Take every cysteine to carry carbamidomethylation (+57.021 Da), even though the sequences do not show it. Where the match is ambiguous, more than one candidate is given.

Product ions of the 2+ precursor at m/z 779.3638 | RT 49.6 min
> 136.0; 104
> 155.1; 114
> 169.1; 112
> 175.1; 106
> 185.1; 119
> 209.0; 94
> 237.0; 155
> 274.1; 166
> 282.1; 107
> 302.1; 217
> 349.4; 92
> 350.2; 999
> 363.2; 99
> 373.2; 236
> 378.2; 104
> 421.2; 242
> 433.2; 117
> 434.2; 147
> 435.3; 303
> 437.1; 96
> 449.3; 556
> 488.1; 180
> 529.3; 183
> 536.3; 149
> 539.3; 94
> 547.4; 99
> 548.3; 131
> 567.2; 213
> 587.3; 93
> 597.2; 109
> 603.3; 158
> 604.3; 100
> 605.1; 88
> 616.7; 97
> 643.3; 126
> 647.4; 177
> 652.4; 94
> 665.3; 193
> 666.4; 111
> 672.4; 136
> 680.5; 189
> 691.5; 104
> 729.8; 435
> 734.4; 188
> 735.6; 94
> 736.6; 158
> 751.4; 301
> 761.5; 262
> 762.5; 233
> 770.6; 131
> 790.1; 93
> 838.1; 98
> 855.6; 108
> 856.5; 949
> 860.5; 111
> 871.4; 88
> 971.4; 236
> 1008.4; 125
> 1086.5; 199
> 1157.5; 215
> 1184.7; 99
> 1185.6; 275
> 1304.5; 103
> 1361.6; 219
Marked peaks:
ion	m/z
y1	185.1
y4	529.3
y7	856.5
y8	971.4
y9	1086.5
y10	1157.5
y11	1304.5
y12	1361.6
y13++	729.8
b6	587.3
a2	169.1
a4	373.2
a12	1185.6
parent-H2O++	770.6
Top hit: VPGFADDPTELACR[Label:13C(6)15N(4)]
Posterior probability: 0.99
Modified residues: a heavy SILAC label on R14; Monoisotopic mass: 1556.7169 Da; Precursor mass error: -2.4 ppm; Bond coverage: 9 of 13; Organism: Homo sapiens; Neutral mass: 1556.713 Da

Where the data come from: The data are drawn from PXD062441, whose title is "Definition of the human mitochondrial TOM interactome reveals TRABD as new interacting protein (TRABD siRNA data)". Source species: Homo sapiens. Sample conditions: strain: HEK293 Flp-In T-REx; material: whole cell lysate; medium: SILAC DMEM high glucose with 10% dialyzed FBS; time: 72 h after siRNA transfection; silac mix: TRABD siRNA versus non-targeting siRNA. The protein sample was treated with trypsin for digestion. The measurements used Orbitrap Ascend as the mass spectrometer and HCD for fragmentation. Fragment masses are of low resolution, good to about 0.5 m/z.